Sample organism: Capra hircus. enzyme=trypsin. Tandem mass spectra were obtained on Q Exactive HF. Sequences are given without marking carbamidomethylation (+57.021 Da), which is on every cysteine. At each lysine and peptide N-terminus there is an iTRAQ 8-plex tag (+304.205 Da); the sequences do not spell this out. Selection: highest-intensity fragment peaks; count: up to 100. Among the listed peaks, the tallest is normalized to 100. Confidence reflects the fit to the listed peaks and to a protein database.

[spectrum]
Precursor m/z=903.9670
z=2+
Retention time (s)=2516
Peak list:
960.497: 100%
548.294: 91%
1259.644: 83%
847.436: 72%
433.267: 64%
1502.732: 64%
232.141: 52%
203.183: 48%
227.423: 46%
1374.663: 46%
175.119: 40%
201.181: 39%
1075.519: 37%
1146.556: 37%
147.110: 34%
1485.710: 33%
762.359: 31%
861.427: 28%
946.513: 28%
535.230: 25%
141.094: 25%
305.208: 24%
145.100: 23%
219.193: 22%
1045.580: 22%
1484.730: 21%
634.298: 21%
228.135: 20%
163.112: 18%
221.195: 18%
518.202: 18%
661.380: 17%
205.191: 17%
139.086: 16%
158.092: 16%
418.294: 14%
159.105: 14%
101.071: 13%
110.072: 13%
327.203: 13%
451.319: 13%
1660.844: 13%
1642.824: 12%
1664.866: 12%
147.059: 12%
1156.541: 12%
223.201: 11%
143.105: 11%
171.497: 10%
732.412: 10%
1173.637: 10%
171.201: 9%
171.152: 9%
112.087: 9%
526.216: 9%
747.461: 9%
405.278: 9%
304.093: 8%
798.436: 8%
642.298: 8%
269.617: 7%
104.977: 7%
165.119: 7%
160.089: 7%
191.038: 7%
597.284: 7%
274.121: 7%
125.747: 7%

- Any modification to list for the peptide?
  Yes. Modification list: methylation on E11.

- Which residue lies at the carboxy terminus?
  Arginine, written R.

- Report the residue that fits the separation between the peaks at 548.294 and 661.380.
  A residue mass of 113.084, that of leucine or isoleucine (L/I), matches the observed gap of 113.086.

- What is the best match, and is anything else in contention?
  QDLADVVQVCE[+14.0157]GR
Reliability: 90%

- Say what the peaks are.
  y8: 960.497
b2: 548.294
y11: 1259.644
b5: 847.436
b1: 433.267
y2: 232.141
y12: 1374.663
y1: 175.119
y9: 1075.519
y10: 1146.556
y6: 762.359
y7: 861.427
b6: 946.513
y4: 535.230
b7: 1045.580
y5: 634.298
int. VQ: 228.135
y4-NH3: 518.202
b3: 661.380
y1-NH3: 158.092
Q immonium: 101.071
int. VVQ: 327.203
b4: 732.412
b8: 1173.637
R-NH3 immonium: 112.087
a1: 405.278
int. CE[+14.0157]: 304.093

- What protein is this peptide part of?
  Cytoplasmic dynein 1 heavy chain 1 (DYNC1H1, A0A452FYL3), residues 4424 to 4436 (shared; other genes: 1).